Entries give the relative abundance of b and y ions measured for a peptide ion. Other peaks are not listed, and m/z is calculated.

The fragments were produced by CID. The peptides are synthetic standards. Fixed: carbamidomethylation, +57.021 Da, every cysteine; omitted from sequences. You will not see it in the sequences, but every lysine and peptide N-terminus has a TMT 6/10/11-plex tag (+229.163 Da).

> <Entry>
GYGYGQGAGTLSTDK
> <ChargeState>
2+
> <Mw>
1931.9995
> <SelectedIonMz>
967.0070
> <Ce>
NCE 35
[287.19,42] [b(1)] / [376.28,659] [y(1)] /
[450.26,106] [b(2)] / [475.77,21] [y(7)^2] /
[491.30,106] [y(2)] / [507.28,128] [b(3)] /
[511.29,85] [y(8)^2] / [592.35,191] [y(3)] /
[632.34,64] [y(11)^2] / [670.34,149] [b(4)] /
[679.38,298] [y(4)] / [713.87,42] [y(12)^2] /
[727.36,999] [b(5)] / [742.38,64] [y(13)^2] /
[792.47,255] [y(5)] / [855.42,319] [b(6)] /
[893.51,128] [y(6)] / [912.44,340] [b(7)] /
[950.54,404] [y(7)] / [983.48,149] [b(8)] /
[1021.57,106] [y(8)] / [1040.50,170] [b(9)] /
[1078.59,404] [y(9)] / [1141.55,128] [b(10)] /
[1254.63,106] [b(11)] / [1263.67,191] [y(11)] /
[1341.66,106] [b(12)] / [1426.74,85] [y(12)] /
[1442.71,21] [b(13)] / [1483.76,85] [y(13)] /
[1557.74,680] [b(14)] / [1646.82,42] [y(14)]
//

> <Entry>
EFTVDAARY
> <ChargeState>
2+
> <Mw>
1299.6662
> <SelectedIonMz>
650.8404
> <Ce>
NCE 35
[338.18,10] [y(2)] / [359.21,100] [b(1)] /
[409.22,10] [y(3)] / [480.26,949] [y(4)] /
[506.28,70] [b(2)] / [560.30,290] [b(8)^2] /
[595.28,40] [y(5)] / [607.33,100] [b(3)] /
[694.35,20] [y(6)] / [706.40,70] [b(4)] /
[795.40,70] [y(7)] / [821.42,999] [b(5)] /
[892.46,90] [b(6)] / [942.47,120] [y(8)] /
[963.50,90] [b(7)]
//

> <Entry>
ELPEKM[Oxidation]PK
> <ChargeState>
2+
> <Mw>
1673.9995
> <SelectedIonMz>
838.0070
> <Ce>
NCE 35
[359.21,539] [b(1)] / [376.28,90] [y(1)] /
[472.30,729] [b(2)] / [473.33,779] [y(2)] /
[489.31,140] [y(4)^2] / [528.33,60] [b(5)^2] /
[569.35,80] [b(3)] / [602.36,490] [y(6)^2] /
[620.36,100] [y(3)] / [650.37,50] [b(7)^2] /
[658.90,999] [y(7)^2] / [698.39,370] [b(4)] /
[977.62,220] [y(4)] / [1055.65,240] [b(5)] /
[1106.66,20] [y(5)] / [1202.69,340] [b(6)] /
[1203.72,929] [y(6)] / [1316.80,170] [y(7)]
//

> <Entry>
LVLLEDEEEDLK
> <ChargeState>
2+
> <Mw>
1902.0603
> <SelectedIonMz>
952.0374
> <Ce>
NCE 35
[343.25,310] [b(1)] / [376.28,160] [y(1)] /
[442.32,529] [b(2)] / [489.36,959] [y(2)] /
[555.41,599] [b(3)] / [604.39,200] [y(3)] /
[668.49,450] [b(4)] / [731.38,20] [y(10)^2] /
[733.43,180] [y(4)] / [797.53,440] [b(5)] /
[862.47,220] [y(5)] / [912.56,819] [b(6)] /
[991.51,579] [y(6)] / [1041.60,230] [b(7)] /
[1106.54,490] [y(7)] / [1170.65,240] [b(8)] /
[1235.58,490] [y(8)] / [1299.69,210] [b(9)] /
[1348.67,529] [y(9)] / [1414.72,999] [b(10)] /
[1461.75,470] [y(10)] / [1527.80,140] [b(11)] /
[1560.82,320] [y(11)]
//

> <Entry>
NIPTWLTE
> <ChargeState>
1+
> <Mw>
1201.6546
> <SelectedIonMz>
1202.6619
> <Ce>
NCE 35
[344.21,110] [b(1)] / [457.30,639] [b(2)] /
[554.35,40] [b(3)] / [655.40,200] [b(4)] /
[746.37,190] [y(6)] / [841.48,599] [b(5)] /
[859.46,100] [y(7)] / [954.56,999] [b(6)] /
[1055.61,579] [b(7)]
//

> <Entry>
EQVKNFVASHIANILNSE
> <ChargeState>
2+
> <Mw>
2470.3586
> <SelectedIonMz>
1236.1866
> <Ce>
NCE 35
[359.21,30] [b(1)] / [462.22,10] [y(4)] /
[487.27,60] [b(2)] / [505.77,10] [y(9)^2] /
[549.28,20] [y(10)^2] / [575.30,20] [y(5)] /
[586.34,50] [b(3)] / [689.35,20] [y(6)] /
[707.87,40] [y(13)^2] / [731.43,280] [b(9)^2] /
[760.38,30] [y(7)] / [799.96,559] [b(10)^2] /
[856.50,539] [b(11)^2] / [873.47,30] [y(8)] /
[892.02,420] [b(12)^2] / [943.60,170] [b(4)] /
[949.04,999] [b(13)^2] / [993.05,90] [y(16)^2] /
[1005.58,959] [b(14)^2] / [1010.53,110] [y(9)] /
[1057.08,20] [y(17)^2] / [1057.64,230] [b(5)] /
[1062.12,340] [b(15)^2] / [1097.56,90] [y(10)] /
[1119.14,390] [b(16)^2] / [1162.66,330] [b(17)^2] /
[1168.60,120] [y(11)] / [1204.71,270] [b(6)] /
[1267.66,30] [y(12)] / [1303.78,500] [b(7)] /
[1374.81,410] [b(8)] / [1414.73,30] [y(13)] /
[1461.85,250] [b(9)] / [1528.78,50] [y(14)] /
[1598.91,200] [b(10)] / [1711.99,170] [b(11)] /
[1783.03,70] [b(12)] / [1886.03,30] [y(15)] /
[1897.07,20] [b(13)] / [1985.10,20] [y(16)]
//